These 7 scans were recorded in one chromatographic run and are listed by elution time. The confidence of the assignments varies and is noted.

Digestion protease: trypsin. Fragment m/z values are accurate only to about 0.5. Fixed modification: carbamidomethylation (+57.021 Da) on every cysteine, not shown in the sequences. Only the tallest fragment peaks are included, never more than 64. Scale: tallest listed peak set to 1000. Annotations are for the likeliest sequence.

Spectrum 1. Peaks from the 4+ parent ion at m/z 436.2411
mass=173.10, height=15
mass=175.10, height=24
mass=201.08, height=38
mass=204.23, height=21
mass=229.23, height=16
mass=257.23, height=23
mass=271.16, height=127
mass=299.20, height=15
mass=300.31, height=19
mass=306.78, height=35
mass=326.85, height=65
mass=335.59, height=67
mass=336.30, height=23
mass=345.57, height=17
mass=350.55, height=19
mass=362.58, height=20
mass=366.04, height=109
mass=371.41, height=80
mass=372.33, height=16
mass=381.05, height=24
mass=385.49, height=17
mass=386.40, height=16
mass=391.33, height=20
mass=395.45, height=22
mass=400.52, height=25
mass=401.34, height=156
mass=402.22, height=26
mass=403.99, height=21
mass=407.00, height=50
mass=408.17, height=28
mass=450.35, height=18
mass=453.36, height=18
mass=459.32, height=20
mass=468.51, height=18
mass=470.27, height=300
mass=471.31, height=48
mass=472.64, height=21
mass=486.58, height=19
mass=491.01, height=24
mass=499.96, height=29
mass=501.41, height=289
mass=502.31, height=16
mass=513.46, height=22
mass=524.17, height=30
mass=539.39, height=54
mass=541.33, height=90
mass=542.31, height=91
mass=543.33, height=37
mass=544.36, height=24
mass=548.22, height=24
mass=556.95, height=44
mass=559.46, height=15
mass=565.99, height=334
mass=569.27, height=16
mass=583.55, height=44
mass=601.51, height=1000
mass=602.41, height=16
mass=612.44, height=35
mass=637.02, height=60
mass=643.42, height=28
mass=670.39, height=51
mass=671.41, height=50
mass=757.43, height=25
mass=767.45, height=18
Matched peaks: 204.23 (y2 +GK), 501.41 (y10^2), 565.99 (y11^2 +E), 601.51 (y12^2 +A), 401.34 (y12^3), 637.02 (y13^2 +A), 257.23 (b3 +KAG), 470.27 (b5 +NV), 541.33 (b6 +A), 271.16 (b6^2), 612.44 (b7 +A), 371.41 (b8^2 or b4), 471.31 (b5 13C)
Suggested sequence: KAGNVAAEGAIAIKD(me)DGK - doubtful, 35%; alternatively KAGNVAAEGAIAIKDD(me)GK - doubtful, 35%; alternatively KAGNVAAEGAIAIK(me)DDGK - doubtful, 15%
The doubt is over which residue is modified.

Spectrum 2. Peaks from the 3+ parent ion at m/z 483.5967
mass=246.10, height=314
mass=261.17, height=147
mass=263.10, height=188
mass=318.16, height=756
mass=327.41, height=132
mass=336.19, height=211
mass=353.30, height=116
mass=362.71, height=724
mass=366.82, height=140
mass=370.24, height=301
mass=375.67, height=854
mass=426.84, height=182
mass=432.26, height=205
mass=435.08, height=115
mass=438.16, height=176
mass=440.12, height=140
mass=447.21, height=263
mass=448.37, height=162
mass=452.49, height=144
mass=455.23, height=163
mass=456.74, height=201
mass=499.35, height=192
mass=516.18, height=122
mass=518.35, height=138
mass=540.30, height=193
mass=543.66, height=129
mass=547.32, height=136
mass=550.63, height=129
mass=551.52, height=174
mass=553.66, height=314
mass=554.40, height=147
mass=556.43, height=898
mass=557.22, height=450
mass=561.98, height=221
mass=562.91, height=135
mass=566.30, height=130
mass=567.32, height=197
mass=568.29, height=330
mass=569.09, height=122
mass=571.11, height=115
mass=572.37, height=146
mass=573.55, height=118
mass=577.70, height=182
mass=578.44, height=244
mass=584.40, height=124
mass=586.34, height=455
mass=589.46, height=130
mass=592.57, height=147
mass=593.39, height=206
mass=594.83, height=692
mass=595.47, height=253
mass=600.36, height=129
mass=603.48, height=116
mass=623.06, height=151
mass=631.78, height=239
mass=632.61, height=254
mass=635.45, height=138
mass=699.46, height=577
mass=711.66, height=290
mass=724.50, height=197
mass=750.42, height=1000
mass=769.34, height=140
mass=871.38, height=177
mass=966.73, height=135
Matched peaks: 261.17 (y3 +GGK), 318.16 (y4 +G), 578.44 (y6 +LF), 635.45 (y7 +G), 750.42 (y8 +N(deam)), 375.67 (y8^2), 432.26 (y9^2 +L), 540.30 (y11^2 +ES), 370.24 (b3 +KLQ), 499.35 (b4 +E), 586.34 (b5 +S), 699.46 (b6 +L), 871.38 (b8 +N(deam)G), 566.30 (b10^2 +LF), 594.83 (b11^2 +G), 568.29 (b5-H2O), 569.09 (b5-H2O 13C)
Suggested sequence: KLQESLN(deam)GLFGGGK - confident, 99%
Modified residues: deamidation on N7 | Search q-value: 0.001

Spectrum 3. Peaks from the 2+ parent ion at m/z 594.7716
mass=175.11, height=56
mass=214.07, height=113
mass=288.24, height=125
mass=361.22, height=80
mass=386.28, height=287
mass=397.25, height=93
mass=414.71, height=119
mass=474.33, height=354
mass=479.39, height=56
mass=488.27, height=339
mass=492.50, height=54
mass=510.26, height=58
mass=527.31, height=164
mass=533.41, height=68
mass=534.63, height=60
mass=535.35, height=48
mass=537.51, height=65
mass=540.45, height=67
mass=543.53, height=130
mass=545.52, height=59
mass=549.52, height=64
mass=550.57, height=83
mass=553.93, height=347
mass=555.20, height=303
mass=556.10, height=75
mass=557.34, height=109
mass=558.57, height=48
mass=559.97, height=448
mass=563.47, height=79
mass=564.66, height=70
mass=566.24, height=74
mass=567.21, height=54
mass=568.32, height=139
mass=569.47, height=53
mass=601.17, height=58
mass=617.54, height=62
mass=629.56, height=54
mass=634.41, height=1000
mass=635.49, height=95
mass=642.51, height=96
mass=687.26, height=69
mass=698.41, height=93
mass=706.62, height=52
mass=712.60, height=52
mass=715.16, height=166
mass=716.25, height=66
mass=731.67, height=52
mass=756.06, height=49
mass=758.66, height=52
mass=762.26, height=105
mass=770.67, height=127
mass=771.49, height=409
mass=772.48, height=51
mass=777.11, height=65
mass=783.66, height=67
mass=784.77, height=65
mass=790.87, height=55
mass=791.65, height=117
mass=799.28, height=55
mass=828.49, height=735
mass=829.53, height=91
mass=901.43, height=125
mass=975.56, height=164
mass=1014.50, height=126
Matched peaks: 175.11 (y1 +R), 288.24 (y2 +I), 474.33 (y3 +W), 634.41 (y4 +C), 771.49 (y5 +H), 386.28 (y5^2), 828.49 (y6 +G), 414.71 (y6^2), 975.56 (y7 +F), 488.27 (y7^2), 214.07 (b2 +(fo)-GQ), 361.22 (b3 +F), 555.20 (b5 +GH), 901.43 (b7 +CW), 1014.50 (b8 +I), 527.31 (a5), 556.10 (b5 13C), 635.49 (y4 13C), 772.48 (y5 13C), 829.53 (y6 13C)
Suggested sequence: (fo)-GQFGHCWIR - fairly confident, 85%
Modified residues: formylation on the N-terminus | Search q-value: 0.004

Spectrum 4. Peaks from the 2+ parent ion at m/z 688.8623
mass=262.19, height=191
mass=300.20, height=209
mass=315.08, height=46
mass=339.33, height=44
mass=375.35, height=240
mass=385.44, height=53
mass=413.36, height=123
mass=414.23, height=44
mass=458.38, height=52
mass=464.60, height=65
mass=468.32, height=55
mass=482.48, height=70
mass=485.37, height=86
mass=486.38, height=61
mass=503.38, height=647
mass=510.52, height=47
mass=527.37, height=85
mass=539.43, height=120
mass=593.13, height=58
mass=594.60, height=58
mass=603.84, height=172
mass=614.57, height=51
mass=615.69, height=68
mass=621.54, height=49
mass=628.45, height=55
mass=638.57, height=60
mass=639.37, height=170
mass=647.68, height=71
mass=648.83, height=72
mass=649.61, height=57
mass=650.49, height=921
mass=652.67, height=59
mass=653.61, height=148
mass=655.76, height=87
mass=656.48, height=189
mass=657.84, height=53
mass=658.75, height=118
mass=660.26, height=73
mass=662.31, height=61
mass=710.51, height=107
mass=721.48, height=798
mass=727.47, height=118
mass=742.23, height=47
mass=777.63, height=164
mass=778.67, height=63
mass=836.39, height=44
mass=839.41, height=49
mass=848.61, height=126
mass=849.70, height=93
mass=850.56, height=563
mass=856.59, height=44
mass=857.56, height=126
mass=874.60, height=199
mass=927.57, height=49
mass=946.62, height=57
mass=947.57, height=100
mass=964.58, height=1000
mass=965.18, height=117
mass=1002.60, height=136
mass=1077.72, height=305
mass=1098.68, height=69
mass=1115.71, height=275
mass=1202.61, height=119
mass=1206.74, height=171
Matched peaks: none
Suggested sequence: unidentified

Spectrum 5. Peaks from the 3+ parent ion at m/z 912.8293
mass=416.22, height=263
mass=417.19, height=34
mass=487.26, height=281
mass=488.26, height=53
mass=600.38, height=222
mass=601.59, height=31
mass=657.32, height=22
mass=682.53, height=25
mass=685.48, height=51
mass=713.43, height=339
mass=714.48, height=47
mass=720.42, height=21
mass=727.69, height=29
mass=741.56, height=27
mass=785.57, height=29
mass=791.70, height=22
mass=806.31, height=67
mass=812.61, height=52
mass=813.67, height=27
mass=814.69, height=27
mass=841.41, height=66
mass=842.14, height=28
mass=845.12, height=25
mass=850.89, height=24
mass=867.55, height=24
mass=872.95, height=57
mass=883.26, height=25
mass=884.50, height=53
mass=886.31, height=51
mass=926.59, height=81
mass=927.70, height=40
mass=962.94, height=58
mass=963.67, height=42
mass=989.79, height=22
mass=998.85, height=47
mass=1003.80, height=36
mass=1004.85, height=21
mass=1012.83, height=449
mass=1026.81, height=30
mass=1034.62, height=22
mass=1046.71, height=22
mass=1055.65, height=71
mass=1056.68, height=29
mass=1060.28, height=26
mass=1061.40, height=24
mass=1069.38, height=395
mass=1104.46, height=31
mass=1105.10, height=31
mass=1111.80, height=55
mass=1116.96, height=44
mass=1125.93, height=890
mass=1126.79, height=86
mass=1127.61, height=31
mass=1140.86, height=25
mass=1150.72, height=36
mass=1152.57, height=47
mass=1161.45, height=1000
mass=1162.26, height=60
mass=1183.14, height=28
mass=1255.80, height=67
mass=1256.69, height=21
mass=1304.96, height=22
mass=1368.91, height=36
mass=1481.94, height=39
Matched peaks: 416.22 (y4), 487.26 (y5 +A), 600.38 (y6 +L), 713.43 (y7 +I), 812.61 (y8 +V), 926.59 (y9 +N), 1055.65 (y10 +E), 1255.80 (y12 +EA), 1026.81 (y20^2), 1304.96 (y25^2), 685.48 (b6), 1481.94 (b14), 741.56 (b14^2), 1012.83 (b19^2), 1069.38 (b20^2 +I), 1125.93 (b21^2 +L), 1161.45 (b22^2 +A), 417.19 (y4 13C), 488.26 (y5 13C), 714.48 (y7 13C), 813.67 (y8 13C), 927.70 (y9 13C), 1056.68 (y10 13C), 1256.69 (y12 13C)
Suggested sequence: KVEVTKPDGSVEVIEAENVILAPGSR - confident, 99%
Modified residues: none | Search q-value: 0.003

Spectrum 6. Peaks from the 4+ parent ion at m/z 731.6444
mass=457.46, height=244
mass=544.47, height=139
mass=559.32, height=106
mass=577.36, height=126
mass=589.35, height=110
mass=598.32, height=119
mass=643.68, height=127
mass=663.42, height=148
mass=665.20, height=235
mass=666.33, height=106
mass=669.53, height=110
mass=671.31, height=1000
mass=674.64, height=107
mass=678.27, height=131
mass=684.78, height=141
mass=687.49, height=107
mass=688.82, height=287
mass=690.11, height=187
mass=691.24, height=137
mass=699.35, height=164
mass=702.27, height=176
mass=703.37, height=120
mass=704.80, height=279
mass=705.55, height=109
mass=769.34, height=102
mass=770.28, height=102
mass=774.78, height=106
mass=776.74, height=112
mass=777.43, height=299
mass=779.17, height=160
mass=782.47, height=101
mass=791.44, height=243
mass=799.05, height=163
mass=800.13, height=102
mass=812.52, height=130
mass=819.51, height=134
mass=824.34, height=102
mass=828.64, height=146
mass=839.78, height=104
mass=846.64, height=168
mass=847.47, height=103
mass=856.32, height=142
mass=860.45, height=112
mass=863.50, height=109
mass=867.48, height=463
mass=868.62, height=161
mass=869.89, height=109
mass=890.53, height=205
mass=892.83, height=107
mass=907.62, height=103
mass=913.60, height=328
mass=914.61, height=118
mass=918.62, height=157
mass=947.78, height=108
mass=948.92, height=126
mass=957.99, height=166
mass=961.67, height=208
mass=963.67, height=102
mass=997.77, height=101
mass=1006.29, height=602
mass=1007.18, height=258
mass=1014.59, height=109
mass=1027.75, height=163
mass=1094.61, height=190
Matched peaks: 544.47 (y5), 1027.75 (y10), 779.17 (y14^2), 828.64 (y15^2 +V), 1006.29 (y18^2 +PED(me)), 598.32 (b5), 699.35 (b6 +T), 812.52 (b7 +L), 913.60 (b8 +T), 671.31 (y18^3 or y12^2), 914.61 (b8 13C)
Suggested sequence: RVNLDTLTPED(me)VQSWKPGETVLLNGK - tentative, 55%; alternatively RVNLDTLTPE(me)DVQSWKPGETVLLNGK - doubtful, 30%
The doubt is over which residue is modified.

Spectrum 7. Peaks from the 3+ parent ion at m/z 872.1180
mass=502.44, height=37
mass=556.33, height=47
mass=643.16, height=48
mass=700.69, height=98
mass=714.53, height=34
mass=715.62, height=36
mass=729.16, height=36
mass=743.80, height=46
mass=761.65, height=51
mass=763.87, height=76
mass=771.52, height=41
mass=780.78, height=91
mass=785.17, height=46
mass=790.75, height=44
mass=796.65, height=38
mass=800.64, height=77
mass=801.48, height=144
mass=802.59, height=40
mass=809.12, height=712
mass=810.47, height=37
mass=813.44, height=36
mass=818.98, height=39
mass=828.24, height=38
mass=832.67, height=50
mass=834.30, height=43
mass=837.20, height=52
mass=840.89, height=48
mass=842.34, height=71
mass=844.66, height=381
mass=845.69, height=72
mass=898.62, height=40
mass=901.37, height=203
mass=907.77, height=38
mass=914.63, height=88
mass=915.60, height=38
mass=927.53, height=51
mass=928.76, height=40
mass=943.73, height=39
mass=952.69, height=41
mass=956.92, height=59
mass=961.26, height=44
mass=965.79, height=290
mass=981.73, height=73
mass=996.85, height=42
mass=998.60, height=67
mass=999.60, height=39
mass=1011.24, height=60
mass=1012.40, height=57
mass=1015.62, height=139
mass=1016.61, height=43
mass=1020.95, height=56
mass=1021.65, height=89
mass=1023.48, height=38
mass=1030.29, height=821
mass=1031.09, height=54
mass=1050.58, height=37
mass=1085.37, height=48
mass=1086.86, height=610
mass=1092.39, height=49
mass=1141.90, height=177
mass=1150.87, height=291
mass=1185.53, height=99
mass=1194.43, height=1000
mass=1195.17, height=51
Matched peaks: 502.44 (y4), 714.53 (y6 +PD), 801.48 (y7 +S), 914.63 (y8 +I), 1015.62 (y9 +T), 700.69 (y12^2 +DRL), 780.78 (y13^2 +C), 809.12 (y14^2 +G), 844.66 (y15^2 +A), 901.37 (y16^2 +L), 965.79 (y17^2 +Q(deam)), 1030.29 (y18^2 +E), 1086.86 (y19^2 +I), 1150.87 (y20^2 +Q), 1194.43 (y21^2 +S), 556.33 (b5), 927.53 (b8 +EQ(deam)L), 1141.90 (y20-H2O^2), 1185.53 (y21-H2O^2 or y21-NH3^2), 802.59 (y7 13C), 915.60 (y8 13C), 1016.61 (y9 13C)
Suggested sequence: NLSQIEQ(deam)LAGCDRLTISPDLIEK - leaning, 80%